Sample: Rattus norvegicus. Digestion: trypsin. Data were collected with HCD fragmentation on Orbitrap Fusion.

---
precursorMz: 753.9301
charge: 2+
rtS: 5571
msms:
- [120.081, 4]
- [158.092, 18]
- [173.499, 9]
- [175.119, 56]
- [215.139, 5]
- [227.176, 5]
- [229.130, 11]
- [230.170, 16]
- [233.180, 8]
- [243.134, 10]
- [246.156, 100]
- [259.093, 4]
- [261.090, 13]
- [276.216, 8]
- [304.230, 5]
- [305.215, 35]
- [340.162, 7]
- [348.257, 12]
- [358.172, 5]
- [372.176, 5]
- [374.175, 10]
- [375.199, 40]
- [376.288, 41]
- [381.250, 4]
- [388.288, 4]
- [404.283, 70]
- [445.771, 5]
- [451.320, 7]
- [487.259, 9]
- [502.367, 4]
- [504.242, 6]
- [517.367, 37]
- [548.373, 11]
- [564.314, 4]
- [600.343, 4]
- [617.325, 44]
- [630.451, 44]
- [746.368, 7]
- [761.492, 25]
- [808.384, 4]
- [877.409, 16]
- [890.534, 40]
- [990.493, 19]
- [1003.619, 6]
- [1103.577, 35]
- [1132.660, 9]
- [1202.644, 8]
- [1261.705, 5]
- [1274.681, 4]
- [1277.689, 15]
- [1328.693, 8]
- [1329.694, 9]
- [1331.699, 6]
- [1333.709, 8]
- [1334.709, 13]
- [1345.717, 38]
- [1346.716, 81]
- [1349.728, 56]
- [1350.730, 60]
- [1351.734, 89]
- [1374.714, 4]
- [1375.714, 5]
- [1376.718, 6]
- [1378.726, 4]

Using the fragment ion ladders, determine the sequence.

A precursor at m/z 753.9301 with charge 2+ means a neutral mass of 1505.846 Da.

The y series goes from the C-terminus, and its starting value is water plus a proton (19.018):
y1 175.119: +156.101 = R
y2 246.156: +71.037 = A
y3 375.199: +129.043 = E
y4 504.242: +129.043 = E
y5 617.325: +113.083 = L/I
y6 746.368: +129.043 = E
y7 877.409: +131.041 = M
y8 990.493: +113.084 = L/I
y9 1103.577: +113.084 = L/I
From the final y ion to the full peptide (MH+): 403.28 = V with the terminal +304.21

b series (read from the N-terminus; start 1.007, a proton):
b1 404.283: +403.276 = V with the terminal +304.21
b2 517.367: +113.084 = L/I
b3 630.451: +113.084 = L/I
b4 761.492: +131.041 = M
b5 890.534: +129.042 = E
b6 1003.619: +113.085 = L/I
b7 1132.660: +129.041 = E
b8 1261.705: +129.045 = E
Difference between MH+ less water and the last b ion: 227.14 = perhaps A + R, or L/I + N, or Q + V (order unknown)

matched_peptide = (+304.21)-VLLMELEEAR; calculated_mass = 1505.845 Da. The ladders do not distinguish L from I.

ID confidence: secure
Matched peaks: 246.156 = y2, 404.283 = b1, 175.119 = y1, 630.451 = b3, 617.325 = y5, 376.288 = a1, 890.534 = b5, 375.199 = y3, 517.367 = b2, 305.215 = whole tag, 1103.577 = y9, 761.492 = b4, 990.493 = y8, 158.092 = y1-NH3, 877.409 = y7, 261.090 = ME internal, 229.130 = y2-NH3, 243.134 = EL internal, 374.175 = LME internal, 487.259 = LLME internal, 1132.660 = b7, 746.368 = y6, 1003.619 = b6, 504.242 = y4, 372.176 = ELE internal, 358.172 = y3-NH3, 1261.705 = b8, 227.176 = LL internal, 215.139 = EL-CO internal, 259.093 = EE internal